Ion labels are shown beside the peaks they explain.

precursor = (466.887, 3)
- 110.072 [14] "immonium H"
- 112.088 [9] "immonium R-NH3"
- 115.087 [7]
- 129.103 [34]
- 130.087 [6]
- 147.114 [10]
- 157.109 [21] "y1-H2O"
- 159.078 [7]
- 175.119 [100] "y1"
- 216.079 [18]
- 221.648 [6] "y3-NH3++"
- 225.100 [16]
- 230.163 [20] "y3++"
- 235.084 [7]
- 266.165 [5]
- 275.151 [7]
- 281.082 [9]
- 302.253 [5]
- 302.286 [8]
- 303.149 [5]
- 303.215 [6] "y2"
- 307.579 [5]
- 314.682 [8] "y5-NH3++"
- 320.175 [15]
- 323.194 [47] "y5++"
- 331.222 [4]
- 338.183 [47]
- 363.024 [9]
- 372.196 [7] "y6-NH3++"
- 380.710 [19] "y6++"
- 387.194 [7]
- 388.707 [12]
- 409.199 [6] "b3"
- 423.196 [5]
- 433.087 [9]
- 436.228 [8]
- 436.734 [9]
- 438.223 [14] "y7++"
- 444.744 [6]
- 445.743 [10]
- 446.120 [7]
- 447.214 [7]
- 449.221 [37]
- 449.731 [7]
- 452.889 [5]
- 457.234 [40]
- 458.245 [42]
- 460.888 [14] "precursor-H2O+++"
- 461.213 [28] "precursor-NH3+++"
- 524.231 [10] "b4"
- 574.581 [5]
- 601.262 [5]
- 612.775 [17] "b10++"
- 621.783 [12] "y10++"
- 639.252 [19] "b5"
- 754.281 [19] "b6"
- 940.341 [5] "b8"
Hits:
#1 RHDDDDADRKR [0.99]
Modifications: none; Elemental formula: C53H87N23O22; Calculated mass: 1397.6396 Da; Matched intensity: 47%; Bonds covered: 8 of 10; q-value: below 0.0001; Protein match: Calmodulin (Esi_0017_0036, D7FMI4); Species: Ectocarpus siliculosus

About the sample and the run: The sample material stems from Ectocarpus siliculosus. The digestion used trypsin. Fragmentation was carried out by HCD, with Q Exactive HF-X as the instrument.